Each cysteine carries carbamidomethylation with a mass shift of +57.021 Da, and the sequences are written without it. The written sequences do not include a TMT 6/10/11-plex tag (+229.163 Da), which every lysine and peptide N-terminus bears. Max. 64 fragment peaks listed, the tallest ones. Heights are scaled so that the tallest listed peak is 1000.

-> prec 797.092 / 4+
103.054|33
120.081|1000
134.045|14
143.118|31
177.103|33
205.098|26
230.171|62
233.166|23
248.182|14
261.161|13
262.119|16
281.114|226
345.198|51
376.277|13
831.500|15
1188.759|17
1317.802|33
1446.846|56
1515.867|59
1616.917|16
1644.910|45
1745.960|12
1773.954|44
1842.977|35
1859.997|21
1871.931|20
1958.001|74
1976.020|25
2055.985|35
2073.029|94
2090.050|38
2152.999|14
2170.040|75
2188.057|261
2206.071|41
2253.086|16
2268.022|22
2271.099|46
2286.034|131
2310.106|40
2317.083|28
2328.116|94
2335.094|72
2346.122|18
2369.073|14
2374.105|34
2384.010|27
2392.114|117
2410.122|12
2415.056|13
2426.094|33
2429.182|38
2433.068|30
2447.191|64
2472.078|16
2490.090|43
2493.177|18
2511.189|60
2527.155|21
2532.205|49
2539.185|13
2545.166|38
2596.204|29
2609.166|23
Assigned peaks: 134.045 [y1 +D] | 281.114 [y2 +F] | 345.198 [b1 +D] | 831.500 [b3 +EK] | 1188.759 [b4 +K] | 1317.802 [b5 +E] | 1446.846 [b6 +E] | 1871.931 [b9 +S(ph)EE] | 2384.010 [b13] | 1515.867 [b7-98] | 1644.910 [b8-98] | 1773.954 [b9-98] | 2055.985 [b11-98] | 2286.034 [b13-98] | 2433.068 [b14-98] | 2490.090 [b15-98] | 177.103 [GF-28 internal] | 205.098 [GF internal] | 233.166 [LF-28 internal] | 261.161 [LF internal] | 262.119 [GFG internal] | 120.081 [imm(F)] | 230.171 [tag ion]
Interpretation: DEKKEES(ph)EES(ph)DDDM(ox)GFGLFD
Conf.: high
Formula: C120[13C]12H202N25[15N]3O56P2S; Bonds covered: 9 of 19; Species: Homo sapiens; Measured neutral mass: 3184.339 Da; Residues the ladder does not order: E2-K3, S7-E9, S10-D13, M14-L18

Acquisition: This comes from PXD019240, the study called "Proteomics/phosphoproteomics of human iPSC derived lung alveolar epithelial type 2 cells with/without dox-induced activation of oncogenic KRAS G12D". The sample under study is from Homo sapiens. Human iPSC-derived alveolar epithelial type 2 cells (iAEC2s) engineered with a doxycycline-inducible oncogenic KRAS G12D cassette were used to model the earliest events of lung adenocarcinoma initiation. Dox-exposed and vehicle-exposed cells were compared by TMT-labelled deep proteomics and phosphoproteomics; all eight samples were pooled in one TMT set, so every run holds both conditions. The sample: strain: iPSC line with NKX2-1 GFP and SFTPC tdTomato reporters; material: iPSC-derived alveolar epithelial type 2 cells; genotype: doxycycline-inducible KRAS G12D in AAVS1; extract: phosphopeptide enrichment; tmt mix: doxycycline vs vehicle. For digestion, trypsin was used. Spectra were acquired on Q Exactive HF-X. Note that fragments of known charge are reported as if singly charged.